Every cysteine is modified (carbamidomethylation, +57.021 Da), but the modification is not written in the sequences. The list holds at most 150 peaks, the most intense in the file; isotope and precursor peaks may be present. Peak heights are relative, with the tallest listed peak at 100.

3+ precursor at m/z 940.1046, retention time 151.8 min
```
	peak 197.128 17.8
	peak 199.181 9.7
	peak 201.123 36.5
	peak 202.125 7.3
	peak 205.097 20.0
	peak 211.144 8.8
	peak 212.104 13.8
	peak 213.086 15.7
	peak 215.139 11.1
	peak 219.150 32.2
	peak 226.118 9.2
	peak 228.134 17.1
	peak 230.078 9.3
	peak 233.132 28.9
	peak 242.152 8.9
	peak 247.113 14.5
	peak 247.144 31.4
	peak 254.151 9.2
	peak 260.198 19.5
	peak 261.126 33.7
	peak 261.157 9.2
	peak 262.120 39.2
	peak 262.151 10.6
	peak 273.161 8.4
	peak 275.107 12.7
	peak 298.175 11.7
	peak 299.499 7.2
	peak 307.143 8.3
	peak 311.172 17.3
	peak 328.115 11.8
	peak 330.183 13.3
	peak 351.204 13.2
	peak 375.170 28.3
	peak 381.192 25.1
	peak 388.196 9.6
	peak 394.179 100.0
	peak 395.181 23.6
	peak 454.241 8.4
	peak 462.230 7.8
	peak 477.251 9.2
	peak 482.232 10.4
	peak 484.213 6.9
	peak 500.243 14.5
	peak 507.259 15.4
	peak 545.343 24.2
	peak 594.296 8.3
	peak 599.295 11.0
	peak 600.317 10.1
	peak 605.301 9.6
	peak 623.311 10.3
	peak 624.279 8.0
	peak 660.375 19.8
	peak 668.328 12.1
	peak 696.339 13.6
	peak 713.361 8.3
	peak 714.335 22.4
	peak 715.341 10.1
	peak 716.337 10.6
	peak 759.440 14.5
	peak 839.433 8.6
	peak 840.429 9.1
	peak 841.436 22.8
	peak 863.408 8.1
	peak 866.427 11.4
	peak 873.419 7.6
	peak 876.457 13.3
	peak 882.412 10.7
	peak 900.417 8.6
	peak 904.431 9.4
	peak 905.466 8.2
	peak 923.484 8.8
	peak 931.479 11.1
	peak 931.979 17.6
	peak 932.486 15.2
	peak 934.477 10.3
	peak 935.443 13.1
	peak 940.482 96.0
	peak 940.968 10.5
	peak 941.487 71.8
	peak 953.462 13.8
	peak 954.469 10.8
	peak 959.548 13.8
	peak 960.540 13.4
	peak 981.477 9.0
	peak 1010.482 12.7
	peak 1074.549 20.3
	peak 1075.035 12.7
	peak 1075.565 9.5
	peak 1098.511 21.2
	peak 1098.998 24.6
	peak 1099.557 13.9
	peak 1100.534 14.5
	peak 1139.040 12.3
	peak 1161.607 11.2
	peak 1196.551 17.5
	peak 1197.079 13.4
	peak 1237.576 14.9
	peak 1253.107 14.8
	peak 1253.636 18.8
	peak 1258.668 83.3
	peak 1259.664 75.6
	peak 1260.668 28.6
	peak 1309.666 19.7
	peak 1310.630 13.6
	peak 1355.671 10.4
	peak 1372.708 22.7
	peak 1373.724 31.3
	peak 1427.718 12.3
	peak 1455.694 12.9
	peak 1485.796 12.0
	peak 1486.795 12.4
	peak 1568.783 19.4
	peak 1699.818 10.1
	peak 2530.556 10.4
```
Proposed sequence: GFGFITPDDGGADLFAHFSEIQ[Deamidated]GSGFK (80%); else something else (20%)
Precursor neutral mass: 2817.292 Da
Fragment assignments: b3 262.120 | y21(2+) 1098.511 | b2 205.097 | y14 1568.783 | y23-H2O(2+) 1196.551 | y11 1237.576 | y10 1100.534 | y9 953.462 | y3 351.204 | y9-H2O 935.443 | y13 1455.694 | y8 866.427 | y9 iso1 954.469 | b6 623.311 | b6-H2O 605.301 | y5-H2O 477.251

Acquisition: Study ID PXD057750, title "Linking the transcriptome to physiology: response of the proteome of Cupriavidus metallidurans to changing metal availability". The sample under study is from Cupriavidus metallidurans CH34. Enzymatic digestion was performed using trypsin. Run on Orbitrap Exploris 480, fragmented with HCD.